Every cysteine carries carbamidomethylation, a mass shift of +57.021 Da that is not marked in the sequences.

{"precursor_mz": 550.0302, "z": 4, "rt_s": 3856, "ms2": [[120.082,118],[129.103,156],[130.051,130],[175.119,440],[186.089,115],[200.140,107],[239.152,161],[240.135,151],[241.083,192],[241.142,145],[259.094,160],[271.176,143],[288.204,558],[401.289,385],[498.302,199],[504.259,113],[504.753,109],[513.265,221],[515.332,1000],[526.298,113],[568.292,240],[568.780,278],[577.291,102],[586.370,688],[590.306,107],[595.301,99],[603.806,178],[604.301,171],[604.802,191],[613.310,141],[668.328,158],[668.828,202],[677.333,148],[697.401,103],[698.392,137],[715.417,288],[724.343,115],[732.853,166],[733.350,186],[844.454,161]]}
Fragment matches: 175.119 (y_1), 288.204 (y_2), 401.289 (y_3), 515.332 (y_4), 586.370 (y_5), 715.417 (y_6), 844.454 (y_7), 513.265 (b_8^2+), 577.291 (b_9^2+), 677.333 (b_11^2+), 271.176 (y_2-NH3), 498.302 (y_4-NH3), 697.401 (y_6-H2O), 698.392 (y_6-NH3), 239.152 (b_2-H2O), 240.135 (b_2-NH3), 504.259 (b_8-H2O^2+), 504.753 (b_8-NH3^2+), 568.292 (b_9-H2O^2+), 568.780 (b_9-NH3^2+), 603.806 (b_10-H2O^2+), 604.301 (b_10-NH3^2+), 668.328 (b_11-H2O^2+), 732.853 (b_12-H2O^2+), 186.089 (int(AN)), 241.083 (int(EE-H2O)), 259.094 (int(EE)), 120.082 (immonium F), 604.802 (b_10-NH3^2+ M+1), 668.828 (b_11-H2O^2+ M+1), 733.350 (b_12-H2O^2+ M+1)
Leading candidate: QKENIQHFQAEEEANLLR (0.99)
Precursor mass error: -0.3 ppm
Explained intensity: 87%
Cleavages seen: 9 of 17
From protein: Serine/threonine-protein kinase TAO1 (TAOK1, Q7L7X3)
Protein positions: 588-605
Organism: Homo sapiens
Neutral mass: 2196.092 Da

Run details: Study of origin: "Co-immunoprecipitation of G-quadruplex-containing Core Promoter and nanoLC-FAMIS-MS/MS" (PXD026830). Sampled organism(s): Homo sapiens. The sample: strain: HEK293T; material: nuclear extract; extract: pull-down with biotinylated G4-containing core promoter DNA; treatment: vehicle (DMSO). Protease: trypsin. Instrument used: Orbitrap Exploris 480. Fragmentation used: HCD.